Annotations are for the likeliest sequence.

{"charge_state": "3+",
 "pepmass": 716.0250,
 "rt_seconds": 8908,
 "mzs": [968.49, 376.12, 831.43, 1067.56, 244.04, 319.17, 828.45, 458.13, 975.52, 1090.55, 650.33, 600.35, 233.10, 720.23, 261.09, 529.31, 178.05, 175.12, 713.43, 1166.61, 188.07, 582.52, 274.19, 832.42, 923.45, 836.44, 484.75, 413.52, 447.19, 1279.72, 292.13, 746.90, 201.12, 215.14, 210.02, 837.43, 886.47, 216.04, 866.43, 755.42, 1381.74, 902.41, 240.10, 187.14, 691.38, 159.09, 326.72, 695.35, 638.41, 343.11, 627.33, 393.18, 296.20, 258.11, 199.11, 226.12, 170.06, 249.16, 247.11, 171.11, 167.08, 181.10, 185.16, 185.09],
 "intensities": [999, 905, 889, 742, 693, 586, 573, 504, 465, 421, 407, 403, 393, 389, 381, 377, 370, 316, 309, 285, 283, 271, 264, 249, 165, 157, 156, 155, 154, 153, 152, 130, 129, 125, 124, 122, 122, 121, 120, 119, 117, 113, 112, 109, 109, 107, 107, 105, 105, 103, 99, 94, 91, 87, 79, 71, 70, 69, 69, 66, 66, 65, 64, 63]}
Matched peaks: 175.12: y1 +R | 319.17: y3 +SG | 831.43: y8 | 968.49: y9 +H | 484.75: y9^2 | 1067.56: y10 +V | 1166.61: y11 +V | 1279.72: y12 +L | 836.44: y15^2 +YQT | 261.09: b2 +ME | 376.12: b3 +D | 233.10: a2 | 393.18: internal YQT
Peptide: MEDVYQTLVVHGQVLDSGR
Estimated confidence: confident, 99%
Modifications: none
Molecular formula: C92H148N26O31S
Calculated monoisotopic mass: 2145.0525 Da
Mass error: +0.3 ppm
Intensity explained: 38%
Bonds covered: 10 of 18
Protein's organism: Mus musculus

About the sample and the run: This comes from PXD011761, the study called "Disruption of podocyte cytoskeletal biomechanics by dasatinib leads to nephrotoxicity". Derived from Mus musculus. Sample conditions: strain: conditionally immortalized mouse podocyte line; material: differentiated podocytes (cultured cells); treatment: dasatinib; dose: 2 µM; time: 1 h treatment; extract: phosphotyrosine immunoprecipitation, in-gel trypsin digest. Proteins were subjected to digestion with trypsin. Instrument used: Q Exactive.